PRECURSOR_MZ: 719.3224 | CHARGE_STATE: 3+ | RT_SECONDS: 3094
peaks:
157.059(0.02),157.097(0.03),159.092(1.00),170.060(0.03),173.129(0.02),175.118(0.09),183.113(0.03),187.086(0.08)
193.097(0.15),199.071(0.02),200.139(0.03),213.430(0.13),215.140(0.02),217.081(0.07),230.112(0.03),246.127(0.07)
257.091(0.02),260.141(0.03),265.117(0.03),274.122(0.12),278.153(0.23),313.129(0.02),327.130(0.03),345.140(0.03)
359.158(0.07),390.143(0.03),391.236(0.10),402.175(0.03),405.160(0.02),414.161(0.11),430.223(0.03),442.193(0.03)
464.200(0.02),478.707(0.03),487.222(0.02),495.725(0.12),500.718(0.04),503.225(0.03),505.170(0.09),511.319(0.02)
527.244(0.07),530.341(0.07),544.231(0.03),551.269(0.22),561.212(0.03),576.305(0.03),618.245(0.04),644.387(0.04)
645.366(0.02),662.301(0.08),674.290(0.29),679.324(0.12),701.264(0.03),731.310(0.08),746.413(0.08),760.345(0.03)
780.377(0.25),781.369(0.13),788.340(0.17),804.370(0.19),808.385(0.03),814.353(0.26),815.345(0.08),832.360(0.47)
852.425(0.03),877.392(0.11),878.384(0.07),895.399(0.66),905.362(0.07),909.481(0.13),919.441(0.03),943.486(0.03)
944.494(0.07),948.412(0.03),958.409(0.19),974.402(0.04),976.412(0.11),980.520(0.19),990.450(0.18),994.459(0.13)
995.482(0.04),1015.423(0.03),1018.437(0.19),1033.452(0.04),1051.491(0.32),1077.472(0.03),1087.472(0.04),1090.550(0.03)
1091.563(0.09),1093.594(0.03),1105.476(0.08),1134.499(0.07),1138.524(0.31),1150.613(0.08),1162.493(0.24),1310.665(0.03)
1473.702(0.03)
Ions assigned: y2+ +MK (278.153), y3+ +I (391.236), y4+ +C[Carbamidomethyl] (551.269), y5+ +Q (679.324), y6+ +T (780.377), y7+ +D (895.399), y8+ +V (994.459), y9+ +G (1051.491), y10+ +S (1138.524), b2+ +IC[Carbamidomethyl] (274.122), b3+ +R (430.223), b5+ +ED (674.290), b6+ +G (731.310), b7+ +T (832.360), b8+ +W (1018.437), b9+ +S (1105.476), b10+ +G (1162.493), y2-H2O+ (260.141), y5-NH3+ (662.301), y7-H2O+ (877.392), y7-NH3+ (878.384), b7-H2O+ (814.353), b7-NH3+ (815.345), b8-H2O++ (500.718), b9-H2O+ (1087.472), b9-H2O++ (544.231), a2+ (246.127), a7+ (804.370), a8+ (990.450), a9+ (1077.472), a10+ (1134.499), internal-GV (157.097), internal-DT-H2O (199.071), internal-DT (217.081), internal-TQ (230.112), internal-DTQ-H2O (327.130), internal-DTQ (345.140), internal-SGVD (359.158), internal-TQC[Carbamidomethyl] (390.143), internal-C[Carbamidomethyl]IM (405.160), internal-TQC[Carbamidomethyl]I (503.225), internal-DTQC[Carbamidomethyl] (505.170), immonium W (159.092)
Peptide call: IC[Carbamidomethyl]REDGTWSGVDTQC[Carbamidomethyl]IMK
Estimated probability: 0.99
PTMs: carbamidomethylation on C2 and carbamidomethylation on C15; Chemical formula: C88H142N26O31S3; Error: -2.0 ppm; Bond coverage: 14 of 17; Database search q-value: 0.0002; Stretches of unproven order: I1-C2, E4-D5, M17-K18

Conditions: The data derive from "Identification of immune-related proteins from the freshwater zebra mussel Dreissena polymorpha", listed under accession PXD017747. In terms of species, the sample is from Dreissena polymorpha. Protease for the digest: trypsin. The peptides were measured on Q Exactive HF.